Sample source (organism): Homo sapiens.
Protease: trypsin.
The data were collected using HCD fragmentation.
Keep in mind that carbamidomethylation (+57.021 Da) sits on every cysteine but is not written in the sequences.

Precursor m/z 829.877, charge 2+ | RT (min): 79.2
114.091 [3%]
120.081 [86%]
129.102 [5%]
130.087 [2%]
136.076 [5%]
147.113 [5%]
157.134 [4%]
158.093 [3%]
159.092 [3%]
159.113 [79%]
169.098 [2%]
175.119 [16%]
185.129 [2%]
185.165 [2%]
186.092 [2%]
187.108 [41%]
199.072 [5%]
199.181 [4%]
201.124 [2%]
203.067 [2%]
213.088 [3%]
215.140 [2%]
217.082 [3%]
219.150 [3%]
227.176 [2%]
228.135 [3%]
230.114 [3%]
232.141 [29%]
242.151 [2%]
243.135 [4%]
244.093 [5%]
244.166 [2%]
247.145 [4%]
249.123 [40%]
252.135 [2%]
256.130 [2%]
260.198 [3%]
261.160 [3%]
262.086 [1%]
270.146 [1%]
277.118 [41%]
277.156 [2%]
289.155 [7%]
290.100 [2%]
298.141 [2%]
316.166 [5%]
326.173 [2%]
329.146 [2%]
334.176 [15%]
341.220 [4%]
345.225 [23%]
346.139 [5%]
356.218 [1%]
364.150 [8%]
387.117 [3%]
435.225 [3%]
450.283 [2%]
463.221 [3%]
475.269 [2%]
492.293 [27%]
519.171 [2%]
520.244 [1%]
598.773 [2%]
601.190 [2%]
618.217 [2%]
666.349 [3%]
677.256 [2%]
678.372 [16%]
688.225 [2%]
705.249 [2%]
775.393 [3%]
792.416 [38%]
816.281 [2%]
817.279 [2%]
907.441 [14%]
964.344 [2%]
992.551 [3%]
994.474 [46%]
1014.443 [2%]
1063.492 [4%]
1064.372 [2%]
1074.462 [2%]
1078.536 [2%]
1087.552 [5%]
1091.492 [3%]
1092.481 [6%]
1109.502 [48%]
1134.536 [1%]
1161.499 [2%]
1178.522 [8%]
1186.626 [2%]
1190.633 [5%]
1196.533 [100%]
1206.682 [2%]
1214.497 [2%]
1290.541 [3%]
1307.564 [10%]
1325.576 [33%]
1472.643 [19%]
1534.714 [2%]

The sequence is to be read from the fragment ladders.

The precursor is at m/z 829.877, its charge is 2+, and its neutral mass is 1657.739 Da.

y ions, from the C-terminus, starting at water plus a proton (19.018):
y1 175.119: +156.101 = R
y2 232.141: +57.022 = G
y3 345.225: +113.084 = L/I
y4 492.293: +147.068 = F
y5 678.372: +186.079 = W
y6 792.416: +114.044 = N
y7 907.441: +115.025 = D
y8 994.474: +87.033 = S
y9 1109.502: +115.028 = a mass that would fit D
y10 1196.533: +87.031 = S
y11 1325.576: +129.043 = E
y12 1472.643: +147.067 = F
From the final y ion to the full peptide (MH+): 186.10 = possibly S + V

b ions read from the N-terminal end; the starting point is a proton (1.007):
b2 187.108: +186.101 = possibly S + V
b3 334.176: +147.068 = F
b4 463.221: +129.045 = E

Result: [186.101 Da]FES[115.028 Da]SDNWFLGR, incomplete where a mass is shown. Any L could be I.

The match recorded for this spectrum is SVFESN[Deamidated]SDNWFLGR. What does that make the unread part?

186.101 Da is SV, whose residues add up to 186.100.
115.028 Da is N[Deamidated], whose residues add up to 115.027.
Peptide mass: 1657.737 Da (calculated).

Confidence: 0.99
Interpreted peaks: imm. F at 120.081, y1-NH3 at 158.093, imm. W at 159.092, a2 at 159.113, b2-H2O at 169.098, y1 at 175.119, b2 at 187.108, internal ES-H2O at 199.072, internal SN[Deamidated] at 203.067, internal ES at 217.082, internal VF-CO at 219.150, y2 at 232.141, internal VF at 247.145, internal FE-CO at 249.123, internal FL at 261.160, internal FE at 277.118, internal SN[Deamidated]S at 290.100, b3-H2O at 316.166, b3 at 334.176, y3 at 345.225, internal FES-H2O at 346.139, internal FES at 364.150, a4 at 435.225, b4 at 463.221, y4-NH3 at 475.269, y4 at 492.293, y10²⁺ at 598.773, y5 at 678.372, y6-NH3 at 775.393, y6 at 792.416, y7 at 907.441, y8 at 994.474, y9-H2O at 1091.492, y9-NH3 at 1092.481, y9 at 1109.502, y10-H2O at 1178.522, y10 at 1196.533, y11-H2O at 1307.564, y11 at 1325.576, y12 at 1472.643